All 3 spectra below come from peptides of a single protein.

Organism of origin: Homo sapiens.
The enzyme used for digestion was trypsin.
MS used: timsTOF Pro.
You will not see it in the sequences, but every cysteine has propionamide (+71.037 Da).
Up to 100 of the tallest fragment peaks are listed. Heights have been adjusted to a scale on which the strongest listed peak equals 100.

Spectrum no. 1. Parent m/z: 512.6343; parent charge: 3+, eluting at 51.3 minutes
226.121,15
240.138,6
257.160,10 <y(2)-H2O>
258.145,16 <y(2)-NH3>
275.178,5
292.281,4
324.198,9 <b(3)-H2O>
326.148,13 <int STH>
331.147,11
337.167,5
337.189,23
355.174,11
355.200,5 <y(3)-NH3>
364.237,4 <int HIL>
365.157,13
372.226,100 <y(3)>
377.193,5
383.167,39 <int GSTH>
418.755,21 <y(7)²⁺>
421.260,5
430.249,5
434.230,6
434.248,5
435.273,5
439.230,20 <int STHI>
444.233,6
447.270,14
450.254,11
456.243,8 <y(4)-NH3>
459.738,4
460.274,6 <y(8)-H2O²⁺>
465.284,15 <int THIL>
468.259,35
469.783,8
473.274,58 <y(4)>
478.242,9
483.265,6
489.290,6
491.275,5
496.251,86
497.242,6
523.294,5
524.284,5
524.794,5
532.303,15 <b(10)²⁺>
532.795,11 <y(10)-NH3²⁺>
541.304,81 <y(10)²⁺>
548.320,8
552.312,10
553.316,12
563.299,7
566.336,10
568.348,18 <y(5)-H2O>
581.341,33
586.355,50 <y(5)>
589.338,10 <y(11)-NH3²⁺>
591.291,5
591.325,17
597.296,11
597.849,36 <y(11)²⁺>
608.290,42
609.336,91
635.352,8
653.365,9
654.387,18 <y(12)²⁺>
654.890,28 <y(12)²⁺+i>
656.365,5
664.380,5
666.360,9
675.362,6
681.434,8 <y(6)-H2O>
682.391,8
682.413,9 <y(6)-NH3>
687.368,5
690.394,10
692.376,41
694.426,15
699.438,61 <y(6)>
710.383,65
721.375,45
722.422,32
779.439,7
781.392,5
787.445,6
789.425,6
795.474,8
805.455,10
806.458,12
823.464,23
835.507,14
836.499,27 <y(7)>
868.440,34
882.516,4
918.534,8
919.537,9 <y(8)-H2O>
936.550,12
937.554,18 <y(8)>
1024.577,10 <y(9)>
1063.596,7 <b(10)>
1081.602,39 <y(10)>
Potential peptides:
#1 EVLIGSTHILTPQK - confident, 99%

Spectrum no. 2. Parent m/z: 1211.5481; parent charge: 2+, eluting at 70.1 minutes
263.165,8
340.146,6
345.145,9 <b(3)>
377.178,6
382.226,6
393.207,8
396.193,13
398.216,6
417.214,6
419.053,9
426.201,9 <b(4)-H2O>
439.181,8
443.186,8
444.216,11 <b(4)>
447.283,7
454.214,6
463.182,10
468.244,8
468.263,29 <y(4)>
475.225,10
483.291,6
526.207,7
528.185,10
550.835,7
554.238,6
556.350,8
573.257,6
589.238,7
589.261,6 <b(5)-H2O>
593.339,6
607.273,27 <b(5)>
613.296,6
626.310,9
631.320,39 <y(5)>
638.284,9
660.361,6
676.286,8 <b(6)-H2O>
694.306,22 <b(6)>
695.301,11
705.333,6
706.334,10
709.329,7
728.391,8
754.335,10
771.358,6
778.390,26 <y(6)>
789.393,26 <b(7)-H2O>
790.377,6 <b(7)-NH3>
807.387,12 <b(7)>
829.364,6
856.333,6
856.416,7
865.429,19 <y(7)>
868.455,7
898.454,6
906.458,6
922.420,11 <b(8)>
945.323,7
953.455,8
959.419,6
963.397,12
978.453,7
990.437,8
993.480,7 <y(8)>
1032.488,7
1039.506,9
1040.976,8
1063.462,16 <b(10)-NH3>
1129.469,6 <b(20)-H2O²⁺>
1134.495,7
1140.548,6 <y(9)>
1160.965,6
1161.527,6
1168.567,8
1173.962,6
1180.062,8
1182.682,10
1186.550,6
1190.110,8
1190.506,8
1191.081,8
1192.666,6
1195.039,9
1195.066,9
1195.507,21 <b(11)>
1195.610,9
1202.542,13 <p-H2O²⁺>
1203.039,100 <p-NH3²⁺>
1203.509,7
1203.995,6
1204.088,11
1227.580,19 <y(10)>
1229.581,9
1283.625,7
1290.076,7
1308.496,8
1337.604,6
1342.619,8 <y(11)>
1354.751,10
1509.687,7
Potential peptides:
#1 ESQVYSLDSADSFQSFYSPHK - confident, 99%

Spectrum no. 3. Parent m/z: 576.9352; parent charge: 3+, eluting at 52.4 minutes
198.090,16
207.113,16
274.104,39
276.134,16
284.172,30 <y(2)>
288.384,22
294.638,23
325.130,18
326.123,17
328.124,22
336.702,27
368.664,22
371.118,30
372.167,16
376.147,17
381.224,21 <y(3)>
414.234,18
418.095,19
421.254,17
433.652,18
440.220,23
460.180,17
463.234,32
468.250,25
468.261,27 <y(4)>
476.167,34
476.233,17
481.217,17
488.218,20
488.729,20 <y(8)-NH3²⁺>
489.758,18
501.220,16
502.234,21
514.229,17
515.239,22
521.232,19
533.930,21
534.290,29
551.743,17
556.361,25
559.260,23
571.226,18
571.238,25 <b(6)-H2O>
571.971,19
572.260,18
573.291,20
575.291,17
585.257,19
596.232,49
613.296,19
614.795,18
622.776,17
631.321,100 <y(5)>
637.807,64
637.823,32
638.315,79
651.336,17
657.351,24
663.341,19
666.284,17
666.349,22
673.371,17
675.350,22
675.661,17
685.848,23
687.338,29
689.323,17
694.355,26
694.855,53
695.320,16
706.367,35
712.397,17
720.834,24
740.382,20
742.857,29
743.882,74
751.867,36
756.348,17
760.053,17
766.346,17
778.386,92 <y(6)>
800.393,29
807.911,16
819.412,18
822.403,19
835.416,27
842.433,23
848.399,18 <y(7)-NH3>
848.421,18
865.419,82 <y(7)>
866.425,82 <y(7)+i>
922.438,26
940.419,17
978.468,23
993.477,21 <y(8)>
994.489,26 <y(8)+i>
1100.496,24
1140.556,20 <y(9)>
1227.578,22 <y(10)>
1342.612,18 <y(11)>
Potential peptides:
#1 LDSADSFQSFYSPHK - confident, 99%

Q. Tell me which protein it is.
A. Syntaxin-binding protein 1 (STXBP1, P61764).

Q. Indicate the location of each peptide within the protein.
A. ESQVYSLDSADSFQSFYSPHK (141-161), LDSADSFQSFYSPHK (147-161), EVLIGSTHILTPQK (564-577).

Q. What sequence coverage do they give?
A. 35 of the 594 residues, or 6%.